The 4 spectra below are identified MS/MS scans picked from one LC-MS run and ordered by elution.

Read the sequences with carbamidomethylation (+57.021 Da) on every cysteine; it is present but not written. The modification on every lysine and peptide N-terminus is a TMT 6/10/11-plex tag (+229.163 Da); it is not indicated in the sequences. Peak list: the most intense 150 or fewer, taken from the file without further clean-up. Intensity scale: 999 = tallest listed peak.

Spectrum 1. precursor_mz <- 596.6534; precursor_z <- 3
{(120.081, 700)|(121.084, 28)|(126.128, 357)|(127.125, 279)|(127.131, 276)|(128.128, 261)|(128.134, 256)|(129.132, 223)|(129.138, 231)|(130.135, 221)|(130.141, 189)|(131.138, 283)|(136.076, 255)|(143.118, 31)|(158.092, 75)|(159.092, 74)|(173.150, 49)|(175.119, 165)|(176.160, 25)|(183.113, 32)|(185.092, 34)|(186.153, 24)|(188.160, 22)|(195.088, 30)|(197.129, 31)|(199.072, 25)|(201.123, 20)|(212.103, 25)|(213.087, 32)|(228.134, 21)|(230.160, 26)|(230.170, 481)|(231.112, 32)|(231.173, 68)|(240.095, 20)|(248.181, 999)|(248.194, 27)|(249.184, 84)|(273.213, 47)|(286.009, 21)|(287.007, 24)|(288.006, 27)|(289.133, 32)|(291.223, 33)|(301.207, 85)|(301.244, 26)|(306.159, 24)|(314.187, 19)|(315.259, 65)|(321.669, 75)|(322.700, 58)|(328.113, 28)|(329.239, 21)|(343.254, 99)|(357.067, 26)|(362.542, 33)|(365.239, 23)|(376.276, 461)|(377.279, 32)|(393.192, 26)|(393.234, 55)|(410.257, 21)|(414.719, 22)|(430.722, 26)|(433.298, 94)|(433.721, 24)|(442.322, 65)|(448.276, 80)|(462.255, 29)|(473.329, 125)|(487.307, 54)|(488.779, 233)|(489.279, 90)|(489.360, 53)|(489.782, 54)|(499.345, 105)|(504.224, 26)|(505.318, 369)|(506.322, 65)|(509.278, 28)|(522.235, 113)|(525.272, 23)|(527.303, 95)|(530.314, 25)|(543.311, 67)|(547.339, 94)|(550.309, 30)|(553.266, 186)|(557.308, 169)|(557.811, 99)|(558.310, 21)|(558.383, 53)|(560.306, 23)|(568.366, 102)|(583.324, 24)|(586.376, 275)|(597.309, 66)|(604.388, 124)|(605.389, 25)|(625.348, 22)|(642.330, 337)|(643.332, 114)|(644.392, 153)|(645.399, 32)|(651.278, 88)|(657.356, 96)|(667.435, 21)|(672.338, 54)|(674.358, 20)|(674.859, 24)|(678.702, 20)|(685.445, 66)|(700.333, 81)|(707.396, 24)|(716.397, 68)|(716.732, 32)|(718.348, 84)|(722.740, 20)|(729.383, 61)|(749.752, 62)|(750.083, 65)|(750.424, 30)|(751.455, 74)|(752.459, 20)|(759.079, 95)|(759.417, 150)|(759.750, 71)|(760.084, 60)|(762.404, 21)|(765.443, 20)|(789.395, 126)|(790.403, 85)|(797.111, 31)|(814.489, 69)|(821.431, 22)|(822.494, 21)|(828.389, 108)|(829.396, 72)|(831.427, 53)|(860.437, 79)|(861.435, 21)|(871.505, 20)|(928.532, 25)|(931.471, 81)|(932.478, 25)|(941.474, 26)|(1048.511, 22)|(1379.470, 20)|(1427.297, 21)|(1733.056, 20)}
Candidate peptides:
#1 YCFQITTPNGK at M+1 | probable
Modifications: only the fixed ones
Calculated mass: 1785.9489 Da
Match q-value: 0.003
Measured neutral mass: 1786.938 Da (M+1 peak)
Residues the ladder does not order: none
Annotation:
ion	m/z
Imm-F	120.081
tag ion	230.170
y1+	376.276
tag reporter	126.128
tag reporter	131.138
tag reporter	127.125
tag reporter	127.131
tag reporter	128.128
tag reporter	128.134
Imm-Y	136.076
tag reporter	129.138
tag reporter	129.132
tag reporter	130.135
tag reporter	130.141
b2+	553.266
y4+	644.392
b4+	828.389
y3+	547.339
y2+	433.298
b3+	700.333
b4+ iso1	829.396
tag ion iso1	231.173
y4++	322.700
b1+	393.234
a3+	672.338
y4+ iso1	645.399
y1+ iso1	377.279
Imm-F iso1	121.084
b5+	941.474
y3-NH3+	530.314
a2+	525.272
a1+	365.239
y4-NH3++	314.187

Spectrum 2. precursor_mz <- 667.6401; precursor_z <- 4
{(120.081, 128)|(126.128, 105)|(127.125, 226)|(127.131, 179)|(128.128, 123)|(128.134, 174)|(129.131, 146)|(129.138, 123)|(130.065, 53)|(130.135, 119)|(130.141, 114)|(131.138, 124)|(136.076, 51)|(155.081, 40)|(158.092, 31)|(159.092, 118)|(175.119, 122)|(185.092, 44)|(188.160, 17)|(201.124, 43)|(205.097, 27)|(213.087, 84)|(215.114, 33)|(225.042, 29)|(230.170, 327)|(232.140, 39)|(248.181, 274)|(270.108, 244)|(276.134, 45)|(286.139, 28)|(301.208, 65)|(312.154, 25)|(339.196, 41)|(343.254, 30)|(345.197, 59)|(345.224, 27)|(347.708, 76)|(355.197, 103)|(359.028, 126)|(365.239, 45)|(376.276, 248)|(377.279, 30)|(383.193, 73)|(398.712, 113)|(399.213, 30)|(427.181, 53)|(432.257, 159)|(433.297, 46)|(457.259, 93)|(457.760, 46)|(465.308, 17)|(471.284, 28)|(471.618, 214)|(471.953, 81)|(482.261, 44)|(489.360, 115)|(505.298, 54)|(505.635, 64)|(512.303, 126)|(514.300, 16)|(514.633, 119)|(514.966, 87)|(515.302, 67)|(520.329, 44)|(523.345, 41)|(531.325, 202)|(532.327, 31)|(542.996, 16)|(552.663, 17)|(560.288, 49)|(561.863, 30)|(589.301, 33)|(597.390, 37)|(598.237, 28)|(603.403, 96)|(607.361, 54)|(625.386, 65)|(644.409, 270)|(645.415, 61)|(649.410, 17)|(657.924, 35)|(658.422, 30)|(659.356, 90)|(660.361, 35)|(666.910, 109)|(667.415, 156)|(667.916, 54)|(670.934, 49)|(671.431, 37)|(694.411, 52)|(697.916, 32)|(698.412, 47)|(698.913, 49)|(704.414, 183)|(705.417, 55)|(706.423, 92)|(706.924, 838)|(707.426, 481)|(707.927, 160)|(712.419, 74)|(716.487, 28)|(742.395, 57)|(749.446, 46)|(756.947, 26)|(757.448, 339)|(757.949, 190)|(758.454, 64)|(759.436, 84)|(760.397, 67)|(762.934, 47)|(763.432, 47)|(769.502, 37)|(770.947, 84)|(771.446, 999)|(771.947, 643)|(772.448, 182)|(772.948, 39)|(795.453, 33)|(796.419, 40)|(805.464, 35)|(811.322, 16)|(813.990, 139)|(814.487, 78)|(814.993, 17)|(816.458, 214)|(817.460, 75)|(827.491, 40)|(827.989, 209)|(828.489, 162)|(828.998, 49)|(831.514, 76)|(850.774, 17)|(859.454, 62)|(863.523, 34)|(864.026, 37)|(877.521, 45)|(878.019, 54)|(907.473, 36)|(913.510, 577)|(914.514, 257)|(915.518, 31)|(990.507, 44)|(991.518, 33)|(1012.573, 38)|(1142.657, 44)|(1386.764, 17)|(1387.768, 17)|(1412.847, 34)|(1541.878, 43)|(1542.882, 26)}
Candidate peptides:
#1 KWRPIASDEIVPGDIVSIGR at M+1 | secure
Modifications: only the fixed ones
Calculated mass: 2665.5321 Da
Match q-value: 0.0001
Measured neutral mass: 2666.531 Da (M+1 peak)
Residues the ladder does not order: K1-R3, P4-S7
Annotation:
ion	m/z
b9++	771.446
b8++	706.924
b9++ iso1	771.947
y9+	913.510
b8++ iso1	707.426
tag ion	230.170
y6+	644.409
y9+ iso1	914.514
internal PGD	270.108
tag reporter	127.125
b8+++	471.618
y8+	816.458
b10++	827.989
y5+	531.325
b9++ iso2	772.448
tag reporter	127.131
tag reporter	128.134
b10++ iso1	828.489
b8++ iso2	707.927
y4+	432.257
tag reporter	129.131
tag reporter	131.138
tag reporter	128.128
tag reporter	129.138
y1+	175.119
tag reporter	130.135
b9+++	514.633
Imm-W	159.092
tag reporter	130.141
tag reporter	126.128
y9++	457.259
b9+++ iso1	514.966
y7+	759.436
b8+++ iso1	471.953
y8+ iso1	817.460
internal PGDI	383.193
b9+++ iso2	515.302
y6+ iso1	645.415
b11++ iso1	878.019
b10++ iso2	828.998
b8-NH3++ iso1	698.913
b9-NH3++ iso1	763.432
b9-NH3++	762.934
b8-NH3++	698.412
y9++ iso1	457.760
b11++	877.521
internal PGDIV	482.261
b9+	1541.878
internal SI	201.124
internal PG	155.081
b9++ iso3	772.948
y2+	232.140
y10+	1012.573
b8+	1412.847
y2-NH3+	215.114
b8-H2O++	697.916
y9+ iso2	915.518
y1-NH3+	158.092
y5+ iso1	532.327
b5-NH3++	561.863
internal GDI	286.139
y3+	345.224
b9+ iso1	1542.882
b3++	465.308
b7++	649.410
y5-NH3+	514.300

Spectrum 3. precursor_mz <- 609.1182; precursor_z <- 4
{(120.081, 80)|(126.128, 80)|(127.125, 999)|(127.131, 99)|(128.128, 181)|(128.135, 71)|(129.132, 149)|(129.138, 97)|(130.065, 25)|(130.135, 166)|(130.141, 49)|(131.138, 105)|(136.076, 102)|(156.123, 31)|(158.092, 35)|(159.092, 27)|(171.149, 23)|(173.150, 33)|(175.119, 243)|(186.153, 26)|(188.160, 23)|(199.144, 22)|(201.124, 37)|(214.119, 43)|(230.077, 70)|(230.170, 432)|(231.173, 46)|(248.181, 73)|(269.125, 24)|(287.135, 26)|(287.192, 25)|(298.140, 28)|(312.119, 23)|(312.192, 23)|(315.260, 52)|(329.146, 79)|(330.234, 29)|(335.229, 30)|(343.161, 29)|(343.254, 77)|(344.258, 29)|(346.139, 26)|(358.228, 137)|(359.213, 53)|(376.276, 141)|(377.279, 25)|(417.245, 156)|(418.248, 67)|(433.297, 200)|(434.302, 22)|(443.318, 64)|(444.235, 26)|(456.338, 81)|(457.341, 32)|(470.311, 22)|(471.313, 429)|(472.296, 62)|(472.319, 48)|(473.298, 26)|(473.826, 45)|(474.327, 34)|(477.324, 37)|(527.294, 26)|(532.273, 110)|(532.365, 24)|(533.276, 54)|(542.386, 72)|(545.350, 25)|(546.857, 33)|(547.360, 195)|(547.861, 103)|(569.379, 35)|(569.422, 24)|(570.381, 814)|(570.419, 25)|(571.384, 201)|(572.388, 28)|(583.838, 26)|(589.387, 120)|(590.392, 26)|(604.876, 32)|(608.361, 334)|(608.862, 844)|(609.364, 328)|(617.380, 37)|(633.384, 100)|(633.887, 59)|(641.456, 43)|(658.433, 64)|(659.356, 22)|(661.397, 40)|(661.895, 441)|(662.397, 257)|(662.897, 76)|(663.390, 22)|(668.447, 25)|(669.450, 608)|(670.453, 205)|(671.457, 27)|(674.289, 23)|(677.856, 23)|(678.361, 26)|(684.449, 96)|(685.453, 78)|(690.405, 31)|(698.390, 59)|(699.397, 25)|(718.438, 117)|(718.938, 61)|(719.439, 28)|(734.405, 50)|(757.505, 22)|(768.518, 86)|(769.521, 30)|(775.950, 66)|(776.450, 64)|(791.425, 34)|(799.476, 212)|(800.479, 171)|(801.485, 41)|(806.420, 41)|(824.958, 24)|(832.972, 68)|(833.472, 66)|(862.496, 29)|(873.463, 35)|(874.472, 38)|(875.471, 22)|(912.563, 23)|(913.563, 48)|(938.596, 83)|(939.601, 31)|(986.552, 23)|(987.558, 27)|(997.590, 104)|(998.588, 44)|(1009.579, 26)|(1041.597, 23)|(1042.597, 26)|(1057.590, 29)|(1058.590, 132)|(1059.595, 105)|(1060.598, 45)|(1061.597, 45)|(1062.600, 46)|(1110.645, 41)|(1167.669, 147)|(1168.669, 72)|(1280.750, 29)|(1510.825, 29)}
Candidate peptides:
#1 GALVVVNDLGGDFKGVGK at M+1 | secure
Modifications: only the fixed ones
Calculated mass: 2431.4407 Da
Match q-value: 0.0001
Measured neutral mass: 2432.444 Da (M+1 peak)
Residues the ladder does not order: none
Annotation:
ion	m/z
tag reporter	127.125
b4+	570.381
b5+	669.450
y9++	661.895
tag ion	230.170
b3+	471.313
y9++ iso1	662.397
b5+ iso1	670.453
b4+ iso1	571.384
y2+	433.297
y6++	547.360
tag reporter	128.128
tag reporter	130.135
tag reporter	129.132
y1+	376.276
b2+	358.228
y4+	589.387
y10++	718.438
tag reporter	131.138
b8+	997.590
y6++ iso1	547.861
y8++	633.384
tag reporter	127.131
tag reporter	129.138
b6+	768.518
Imm-F	120.081
tag reporter	126.128
internal VND	329.146
y9++ iso2	662.897
a4+	542.386
tag reporter	128.135
internal ND	230.077
y12++	832.972
y12++ iso1	833.472
y11++	775.950
y11++ iso1	776.450
a3+	443.318
y10++ iso1	718.938
y8++ iso1	633.887
tag reporter	130.141
b3+ iso1	472.319
tag ion iso1	231.173
y5++	473.826
b8+ iso1	998.588
a5+	641.456
internal VN	214.119
y5++ iso1	474.327
y7++	604.876
b6+ iso1	769.521
a2+	330.234
internal NDL	343.161
y10++ iso2	719.439
b4+ iso2	572.388
b5+ iso2	671.457
y4+ iso1	590.392
b1+	287.192
y1+ iso1	377.279
y3+	532.365
internal VV-CO	171.149
y2+ iso1	434.302
internal VV	199.144

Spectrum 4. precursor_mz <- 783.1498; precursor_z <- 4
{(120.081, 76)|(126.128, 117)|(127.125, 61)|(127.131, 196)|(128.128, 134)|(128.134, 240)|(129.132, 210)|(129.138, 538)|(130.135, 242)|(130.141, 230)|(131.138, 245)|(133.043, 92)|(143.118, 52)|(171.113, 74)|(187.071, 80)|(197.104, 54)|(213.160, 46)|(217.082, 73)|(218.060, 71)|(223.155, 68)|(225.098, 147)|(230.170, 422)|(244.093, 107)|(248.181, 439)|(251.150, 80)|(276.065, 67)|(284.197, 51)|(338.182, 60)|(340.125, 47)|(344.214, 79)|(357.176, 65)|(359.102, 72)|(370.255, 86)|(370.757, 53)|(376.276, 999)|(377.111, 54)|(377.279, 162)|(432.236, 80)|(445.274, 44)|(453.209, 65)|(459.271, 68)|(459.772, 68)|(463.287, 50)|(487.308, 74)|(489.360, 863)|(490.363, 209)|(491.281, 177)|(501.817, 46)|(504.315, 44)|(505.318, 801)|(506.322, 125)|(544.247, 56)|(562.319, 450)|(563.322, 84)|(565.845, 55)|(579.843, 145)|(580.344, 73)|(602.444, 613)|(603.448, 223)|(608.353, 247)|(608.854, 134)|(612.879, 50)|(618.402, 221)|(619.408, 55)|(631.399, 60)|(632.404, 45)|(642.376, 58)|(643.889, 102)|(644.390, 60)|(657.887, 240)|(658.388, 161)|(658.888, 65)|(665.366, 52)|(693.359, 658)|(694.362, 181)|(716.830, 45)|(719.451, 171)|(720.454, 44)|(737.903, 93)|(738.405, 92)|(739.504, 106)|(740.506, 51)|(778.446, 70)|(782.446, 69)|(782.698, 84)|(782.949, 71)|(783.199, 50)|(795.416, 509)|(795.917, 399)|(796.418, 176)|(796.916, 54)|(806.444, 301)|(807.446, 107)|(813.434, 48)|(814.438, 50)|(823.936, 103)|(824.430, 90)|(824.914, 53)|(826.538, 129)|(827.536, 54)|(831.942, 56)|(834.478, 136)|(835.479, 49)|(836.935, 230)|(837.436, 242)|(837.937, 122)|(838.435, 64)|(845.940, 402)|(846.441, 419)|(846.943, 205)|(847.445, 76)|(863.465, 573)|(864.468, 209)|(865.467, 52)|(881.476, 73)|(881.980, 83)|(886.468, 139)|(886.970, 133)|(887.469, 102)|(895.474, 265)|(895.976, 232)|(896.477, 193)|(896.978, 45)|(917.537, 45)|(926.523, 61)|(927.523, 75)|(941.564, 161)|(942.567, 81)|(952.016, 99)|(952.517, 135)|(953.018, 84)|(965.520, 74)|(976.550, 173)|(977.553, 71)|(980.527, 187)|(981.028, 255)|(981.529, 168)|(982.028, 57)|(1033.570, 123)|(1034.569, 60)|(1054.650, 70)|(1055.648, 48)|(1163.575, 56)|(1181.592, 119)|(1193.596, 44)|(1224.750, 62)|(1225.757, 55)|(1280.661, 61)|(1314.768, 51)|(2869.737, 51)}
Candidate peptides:
#1 NFAMIGLGCGEGGEIIVTDMDTIEK at M+1 | secure
Modifications: only the fixed ones
Calculated mass: 3127.5645 Da
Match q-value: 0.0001
Measured neutral mass: 3128.570 Da (M+1 peak)
Residues the ladder does not order: G10-I16, T18-D19
Annotation:
ion	m/z
y1+	376.276
y2+	505.318
b4+	693.359
b6+	863.465
tag reporter	129.138
b3+	562.319
tag ion	230.170
b5+	806.444
tag reporter	131.138
tag reporter	130.135
tag reporter	128.134
tag reporter	130.141
y3+	618.402
tag reporter	129.132
b6+ iso1	864.468
tag reporter	127.131
b4+ iso1	694.362
b2+	491.281
b7+	976.550
y4+	719.451
y1+ iso1	377.279
y5+	834.478
tag reporter	128.128
y2+ iso1	506.322
b8+	1033.570
y8+	1181.592
tag reporter	126.128
internal GEG	244.093
b5+ iso1	807.446
Imm-C(cam)	133.043
b3+ iso1	563.322
b1+	344.214
Imm-F	120.081
y2-H2O+	487.308
y6+	965.520
b7+ iso1	977.553
a5+	778.446
internal GGEI	357.176
tag reporter	127.125
y9+	1280.661
b8+ iso1	1034.569
y8-H2O+	1163.575
y3+ iso1	619.408
b6+ iso2	865.467
a4+	665.366
internal IGL	284.197
a2+	463.287
y5+ iso1	835.479
b9+	1193.596
y4+ iso1	720.454

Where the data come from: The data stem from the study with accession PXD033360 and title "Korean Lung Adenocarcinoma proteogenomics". The material is from Homo sapiens. The digestion used trypsin. Acquired on Q Exactive with HCD.